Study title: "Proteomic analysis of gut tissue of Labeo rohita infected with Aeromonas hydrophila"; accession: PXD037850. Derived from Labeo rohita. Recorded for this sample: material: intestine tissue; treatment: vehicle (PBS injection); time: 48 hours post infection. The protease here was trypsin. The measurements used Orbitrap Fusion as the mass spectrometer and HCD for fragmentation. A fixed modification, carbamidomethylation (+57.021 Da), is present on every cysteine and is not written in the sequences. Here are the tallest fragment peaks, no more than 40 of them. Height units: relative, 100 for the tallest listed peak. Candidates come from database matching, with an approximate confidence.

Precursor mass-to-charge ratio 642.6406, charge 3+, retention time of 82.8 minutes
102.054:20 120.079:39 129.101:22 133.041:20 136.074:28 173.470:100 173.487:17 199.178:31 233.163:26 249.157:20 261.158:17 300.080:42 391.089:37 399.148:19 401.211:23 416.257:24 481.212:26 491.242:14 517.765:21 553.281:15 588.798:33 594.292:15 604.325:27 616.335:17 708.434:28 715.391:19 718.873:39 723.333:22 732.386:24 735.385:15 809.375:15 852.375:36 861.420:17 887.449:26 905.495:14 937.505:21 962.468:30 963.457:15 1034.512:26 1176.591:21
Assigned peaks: y3 +PER at 401.211, y5 +SK at 616.335, y8 +GDV at 887.449, y9 +F at 1034.512, y9++ at 517.765, y10++ +A at 553.281, y11 +A at 1176.591, y11++ at 588.798, y13++ +FL at 718.873, b3 +DDC at 391.089, imm E at 102.054, imm F at 120.079, imm C(cam) at 133.041
Top hit: DDCVFLAAFGDVSKPER
Assignment confidence: 99%
Other candidates: none
PTMs: only the fixed ones
Chemical formula: C84H128N22O28S
Bonds covered: 8 of 16
From protein: Endoplasmic reticulum resident 44 (ROHU_004992, A0A498NEK6)
Location: 196-212
Order taken from the database: D1-C3, F5-L6, G10-V12, S13-K14, P15-R17